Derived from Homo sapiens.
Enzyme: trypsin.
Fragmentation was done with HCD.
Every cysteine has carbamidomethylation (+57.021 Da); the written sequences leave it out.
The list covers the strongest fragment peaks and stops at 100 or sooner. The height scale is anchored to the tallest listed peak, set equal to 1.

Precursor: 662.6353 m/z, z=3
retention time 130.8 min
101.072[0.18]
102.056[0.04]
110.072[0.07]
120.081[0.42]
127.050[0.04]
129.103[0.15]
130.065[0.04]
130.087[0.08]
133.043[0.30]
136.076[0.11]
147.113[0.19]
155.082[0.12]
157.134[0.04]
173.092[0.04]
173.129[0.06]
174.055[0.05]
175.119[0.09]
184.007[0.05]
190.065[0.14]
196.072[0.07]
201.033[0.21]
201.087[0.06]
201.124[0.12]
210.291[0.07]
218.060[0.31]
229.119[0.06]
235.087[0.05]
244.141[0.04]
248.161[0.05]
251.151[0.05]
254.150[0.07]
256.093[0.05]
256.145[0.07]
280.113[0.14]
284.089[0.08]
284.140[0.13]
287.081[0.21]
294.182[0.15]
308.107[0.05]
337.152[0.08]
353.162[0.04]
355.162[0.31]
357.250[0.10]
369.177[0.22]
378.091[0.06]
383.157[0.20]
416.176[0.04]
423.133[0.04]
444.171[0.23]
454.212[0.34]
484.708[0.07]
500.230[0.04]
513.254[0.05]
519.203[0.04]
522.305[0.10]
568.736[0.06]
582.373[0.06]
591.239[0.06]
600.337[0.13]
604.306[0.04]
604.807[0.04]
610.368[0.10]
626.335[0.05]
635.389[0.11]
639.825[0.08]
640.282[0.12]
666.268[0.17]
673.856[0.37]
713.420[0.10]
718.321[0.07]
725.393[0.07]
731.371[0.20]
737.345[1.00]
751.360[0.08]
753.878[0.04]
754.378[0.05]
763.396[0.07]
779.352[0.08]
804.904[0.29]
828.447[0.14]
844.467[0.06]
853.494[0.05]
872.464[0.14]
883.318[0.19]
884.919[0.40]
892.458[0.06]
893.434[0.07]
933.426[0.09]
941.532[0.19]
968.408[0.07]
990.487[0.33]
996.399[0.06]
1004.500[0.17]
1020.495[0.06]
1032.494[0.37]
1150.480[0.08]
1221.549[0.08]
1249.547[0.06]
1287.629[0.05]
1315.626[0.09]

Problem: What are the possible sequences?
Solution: GCCFDSRIPGVPWCFK
P(correct): 0.99

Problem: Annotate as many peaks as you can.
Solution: 120.081 immonium F, 129.103 y1-18, 130.087 y1-17, 133.043 immonium C(cam), 147.113 y1, 155.082 internal PG, 190.065 a2, 218.060 b2, 244.141 internal SR, 254.150 internal PGV, 256.145 internal PW-28, 280.113 internal CF-28, 284.140 internal PW, 294.182 y2, 308.107 internal CF, 369.177 y5^2+, 378.091 b3, 423.133 internal CFD, 444.171 internal PWC, 454.212 y3, 591.239 internal PWCF, 673.856 y11^2+, 731.371 y12^2+, 737.345 y5, 804.904 y13^2+, 883.318 b7, 884.919 y14^2+, 893.434 y7, 968.408 a8, 990.487 y8, 996.399 b8, 1150.480 b10, 1221.549 a11, 1249.547 b11

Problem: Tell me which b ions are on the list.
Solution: b2, b3, b7, b8, b10 and b11.